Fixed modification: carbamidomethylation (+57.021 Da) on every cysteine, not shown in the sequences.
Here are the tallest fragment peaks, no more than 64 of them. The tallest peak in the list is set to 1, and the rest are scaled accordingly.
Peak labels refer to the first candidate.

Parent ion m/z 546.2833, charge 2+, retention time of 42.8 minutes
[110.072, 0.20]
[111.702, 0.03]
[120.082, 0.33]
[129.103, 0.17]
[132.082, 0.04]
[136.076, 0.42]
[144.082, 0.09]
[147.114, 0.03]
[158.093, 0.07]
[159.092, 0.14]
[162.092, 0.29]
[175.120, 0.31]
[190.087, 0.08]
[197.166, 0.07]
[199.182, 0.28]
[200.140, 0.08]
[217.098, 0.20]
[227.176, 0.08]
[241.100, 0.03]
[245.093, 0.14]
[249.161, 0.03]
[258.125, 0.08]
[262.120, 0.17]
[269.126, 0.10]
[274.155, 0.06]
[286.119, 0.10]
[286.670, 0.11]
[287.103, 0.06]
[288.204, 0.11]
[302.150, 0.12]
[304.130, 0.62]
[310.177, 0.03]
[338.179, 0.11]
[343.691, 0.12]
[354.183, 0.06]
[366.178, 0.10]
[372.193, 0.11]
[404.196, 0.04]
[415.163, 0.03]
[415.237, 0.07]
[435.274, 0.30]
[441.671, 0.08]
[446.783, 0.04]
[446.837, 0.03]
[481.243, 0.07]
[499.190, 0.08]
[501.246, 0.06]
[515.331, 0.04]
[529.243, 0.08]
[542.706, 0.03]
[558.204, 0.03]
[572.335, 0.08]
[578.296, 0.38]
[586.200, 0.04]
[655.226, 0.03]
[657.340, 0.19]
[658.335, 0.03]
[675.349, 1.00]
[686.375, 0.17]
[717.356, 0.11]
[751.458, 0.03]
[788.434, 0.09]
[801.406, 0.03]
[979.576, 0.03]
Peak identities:
m/z 120.082: imm F
m/z 129.103: y1-H2O+
m/z 136.076: imm Y
m/z 147.114: y1+
m/z 162.092: a1+
m/z 190.087: b1+
m/z 269.126: internal PGN
m/z 286.119: b2-H2O+
m/z 287.103: b2-NH3+
m/z 304.130: b2+
m/z 310.177: y2+
m/z 338.179: y6++
m/z 366.178: internal PPGN
m/z 481.243: y4+
m/z 529.243: internal PPGNY
m/z 578.296: y5+
m/z 675.349: y6+
m/z 788.434: y7+
Potential peptides: {"[+42.0106]-FNLPPGNYK": "very strong"}
Error: +6.7 ppm
Explained intensity: 49%
Bond coverage: 7 of 8
Protein's organism: Homo sapiens
Measured neutral mass: 1090.552 Da
Order not fixed by the main ion series: G6-N7

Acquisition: Taxonomy: Homo sapiens. The protease here was trypsin. For these spectra the fragmentation method was HCD.